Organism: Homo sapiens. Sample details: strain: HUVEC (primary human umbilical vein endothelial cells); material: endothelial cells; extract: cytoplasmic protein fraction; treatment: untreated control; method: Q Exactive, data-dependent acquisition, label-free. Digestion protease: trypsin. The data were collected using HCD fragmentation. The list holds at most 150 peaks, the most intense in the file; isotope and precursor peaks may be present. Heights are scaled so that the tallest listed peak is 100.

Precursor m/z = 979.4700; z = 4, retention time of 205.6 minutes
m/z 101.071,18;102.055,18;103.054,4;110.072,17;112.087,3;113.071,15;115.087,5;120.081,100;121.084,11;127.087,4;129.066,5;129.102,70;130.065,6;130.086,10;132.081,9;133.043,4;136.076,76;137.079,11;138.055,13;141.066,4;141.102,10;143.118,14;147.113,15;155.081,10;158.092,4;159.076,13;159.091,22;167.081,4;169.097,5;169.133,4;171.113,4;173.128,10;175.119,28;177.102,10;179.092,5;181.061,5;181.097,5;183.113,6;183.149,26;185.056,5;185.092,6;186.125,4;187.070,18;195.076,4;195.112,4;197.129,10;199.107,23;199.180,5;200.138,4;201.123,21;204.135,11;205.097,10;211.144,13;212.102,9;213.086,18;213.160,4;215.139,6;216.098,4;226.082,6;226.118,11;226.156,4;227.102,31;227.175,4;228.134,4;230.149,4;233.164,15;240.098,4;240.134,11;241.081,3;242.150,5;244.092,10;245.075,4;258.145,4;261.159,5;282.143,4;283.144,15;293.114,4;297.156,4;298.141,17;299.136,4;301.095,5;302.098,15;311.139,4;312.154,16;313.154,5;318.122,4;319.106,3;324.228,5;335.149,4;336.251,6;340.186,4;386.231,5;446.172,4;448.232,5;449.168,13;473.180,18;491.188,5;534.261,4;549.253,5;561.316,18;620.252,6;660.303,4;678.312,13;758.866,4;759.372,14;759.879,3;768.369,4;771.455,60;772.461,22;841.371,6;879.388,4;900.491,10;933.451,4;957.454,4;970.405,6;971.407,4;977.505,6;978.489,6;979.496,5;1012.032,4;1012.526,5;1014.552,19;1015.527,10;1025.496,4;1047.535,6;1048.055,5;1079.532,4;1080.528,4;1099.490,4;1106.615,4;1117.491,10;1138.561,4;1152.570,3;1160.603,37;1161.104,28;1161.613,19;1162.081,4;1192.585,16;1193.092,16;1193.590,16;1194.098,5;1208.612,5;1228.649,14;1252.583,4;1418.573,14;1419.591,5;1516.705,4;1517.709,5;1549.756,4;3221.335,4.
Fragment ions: F immonium 120.081, Y immonium 136.076, y6 771.455, y20-CH4SO^2+ 1160.603, y20-CH4SO^2+ M+1 1161.104, y1 175.119, y6 M+1 772.461, y8 1014.552, y20-CH4SO^2+ M+2 1161.613, y4 561.316, E immonium 102.055, int. PEA 298.141, y20^2+ M+1 1193.092, y20^2+ M+2 1193.590, y20^2+ 1192.585, int. EDG 302.098, y10 1228.649, b12 1418.573, b6 678.312, int. FGED 449.168, Y immonium M+1 137.079, F immonium M+1 121.084, b2-H2O 240.134, y7 900.491, b9 1117.491, b8 970.405, b7 841.371, y6^2+ 386.231, int. PIL 324.228, y3 448.232, y20^2+ M+3 1194.098, b6-H2O 660.303, int. IPE 340.186, b9-H2O 1099.490, y2 335.149, a2 230.149, b15^2+ 879.388, b2 258.145, C(cam) immonium 133.043, b8 M+1 971.407, y2-NH3 318.122, y26^3+ 1025.496, y18^2+ 1079.532, y1-NH3 158.092, y24^3+ 933.451, R-NH3 immonium 112.087
Interpretation: KEDGTFYEFGEDIPEAPERLM(+15.99)TDTINEPILLC(+57.02)R [very strong]
Modifications: oxidation on M21 and carbamidomethylation on C32
Chemical formula: C171H264N42O59S2
Calculated monoisotopic mass: 3913.8390 Da
Explained intensity: 45%
Bond coverage: 16 of 32
Source protein: Asparagine--tRNA ligase, cytoplasmic (NARS1, O43776)
Species: Homo sapiens
Measured neutral mass: 3913.851 Da
Order taken from the database: K1-E2, D3-F6, G10-D12, P14-E15, A16-D23, T24-I25, P28-I29